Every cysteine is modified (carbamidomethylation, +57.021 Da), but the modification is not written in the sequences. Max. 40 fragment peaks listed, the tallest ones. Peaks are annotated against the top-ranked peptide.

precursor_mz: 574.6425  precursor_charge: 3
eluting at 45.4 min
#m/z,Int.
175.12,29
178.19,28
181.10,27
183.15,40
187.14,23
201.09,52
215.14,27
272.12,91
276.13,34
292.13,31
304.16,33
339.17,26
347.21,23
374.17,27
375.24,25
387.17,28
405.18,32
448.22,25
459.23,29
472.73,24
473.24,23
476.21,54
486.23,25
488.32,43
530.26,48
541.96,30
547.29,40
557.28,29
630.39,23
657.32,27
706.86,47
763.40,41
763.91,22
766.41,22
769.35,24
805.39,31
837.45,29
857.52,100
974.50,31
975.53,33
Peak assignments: 175.12: y1, 304.16: y2, 657.32: y11++, 706.86: y12++, 763.40: y13++, 766.41: y6, 837.45: y7, 974.50: y8
Candidates, best first:
  VPLVAMHHAYVVTER (confidence 99%)
Formula: C78H124N22O20S; Calculated monoisotopic mass: 1720.9083 Da; Matched intensity: 19%; Protein match: Sarcosine dehydrogenase, mitochondrial (SARDH, Q9UL12); Location: 286-300; Protein's organism: Homo sapiens; Order not fixed by the main ion series: V1-P2, A5-H7, Y10-T13

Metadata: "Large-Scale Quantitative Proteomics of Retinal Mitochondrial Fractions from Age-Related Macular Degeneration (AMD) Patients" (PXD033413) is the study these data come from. Organism of origin: Homo sapiens. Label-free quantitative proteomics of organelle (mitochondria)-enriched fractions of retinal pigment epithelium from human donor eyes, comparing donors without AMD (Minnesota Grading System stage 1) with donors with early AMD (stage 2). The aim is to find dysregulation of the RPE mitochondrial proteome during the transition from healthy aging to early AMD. Sample details: material: retinal pigment epithelium, organelle-enriched fraction; clinical group: early AMD (Minnesota Grading System stage 2). Proteins were cut into peptides with trypsin. MS used: Orbitrap Fusion Lumos.